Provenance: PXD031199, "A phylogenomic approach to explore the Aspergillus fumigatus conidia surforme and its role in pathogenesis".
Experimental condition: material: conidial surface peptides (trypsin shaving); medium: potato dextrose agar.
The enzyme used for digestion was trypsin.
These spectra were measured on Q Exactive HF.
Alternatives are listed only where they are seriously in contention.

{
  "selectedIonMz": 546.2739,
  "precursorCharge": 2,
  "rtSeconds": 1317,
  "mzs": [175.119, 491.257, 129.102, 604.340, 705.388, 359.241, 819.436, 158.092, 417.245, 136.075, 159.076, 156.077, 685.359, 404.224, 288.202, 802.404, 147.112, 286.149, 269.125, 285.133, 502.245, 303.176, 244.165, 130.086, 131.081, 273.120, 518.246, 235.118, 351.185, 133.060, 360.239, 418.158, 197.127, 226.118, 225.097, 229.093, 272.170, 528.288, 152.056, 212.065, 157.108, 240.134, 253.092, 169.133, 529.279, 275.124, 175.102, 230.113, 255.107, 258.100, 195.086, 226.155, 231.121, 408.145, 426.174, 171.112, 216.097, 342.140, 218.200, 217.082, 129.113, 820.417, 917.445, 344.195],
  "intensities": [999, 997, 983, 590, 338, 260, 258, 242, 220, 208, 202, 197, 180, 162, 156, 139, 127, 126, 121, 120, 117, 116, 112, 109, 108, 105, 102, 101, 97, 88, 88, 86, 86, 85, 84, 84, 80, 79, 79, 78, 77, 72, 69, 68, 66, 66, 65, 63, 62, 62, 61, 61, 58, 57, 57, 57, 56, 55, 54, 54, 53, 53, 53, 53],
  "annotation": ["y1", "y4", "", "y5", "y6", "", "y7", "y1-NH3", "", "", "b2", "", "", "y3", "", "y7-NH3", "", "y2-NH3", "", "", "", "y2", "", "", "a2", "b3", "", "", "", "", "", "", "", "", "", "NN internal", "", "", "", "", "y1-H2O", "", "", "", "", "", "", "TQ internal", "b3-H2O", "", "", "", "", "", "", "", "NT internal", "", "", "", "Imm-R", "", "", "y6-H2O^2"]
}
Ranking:
1. TGNNTISTQR [very high, 99%]
Mods: none
Chemical formula: C42H74N16O18
Calculated monoisotopic mass: 1090.5367 Da
Precursor mass error: -3.2 ppm
Share of listed intensity explained: 48%
Order not shown by the fragments: T1-G2